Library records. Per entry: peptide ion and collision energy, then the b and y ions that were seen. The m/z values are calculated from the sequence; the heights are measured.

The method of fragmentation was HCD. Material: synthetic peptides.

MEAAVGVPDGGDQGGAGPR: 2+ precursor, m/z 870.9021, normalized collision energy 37
175.119   2 y1
261.090   18 b2
272.172   1 y2
329.193   3 y3
332.127   29 b3
400.230   2 y4
403.165   11 b4
502.233   2 b5
514.273   2 y6
542.244   7 y12++
559.254   6 b6
642.332   31 y7
658.323   1 b7
757.359   1 y8
814.380   2 y9
871.402   41 y10
986.429   5 y11
1083.481   100 y12
1182.550   5 y13
1239.571   28 y14
1338.640   6 y15
1409.677   1 y16
1480.714   1 y17

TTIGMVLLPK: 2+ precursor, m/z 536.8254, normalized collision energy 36
147.113   15 y1
203.103   46 b2
244.166   100 y2
357.250   21 y3
435.778   1 y8++
470.334   11 y4
486.302   17 y9++
569.402   11 y5
700.443   7 y6
757.464   69 y7
870.548   29 y8

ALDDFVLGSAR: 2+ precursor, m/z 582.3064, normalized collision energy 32
175.119   8 y1
185.128   41 b2
246.156   4 y2
300.155   15 b3
333.188   7 y3
375.219   1 y7++
390.210   65 y4
415.182   14 b4
503.294   94 y5
546.788   1 y10++
562.251   7 b5
602.362   67 y6
661.319   4 b6
749.430   41 y7
774.403   1 b7
864.457   36 y8
979.484   100 y9
989.494   1 b10
1092.568   2 y10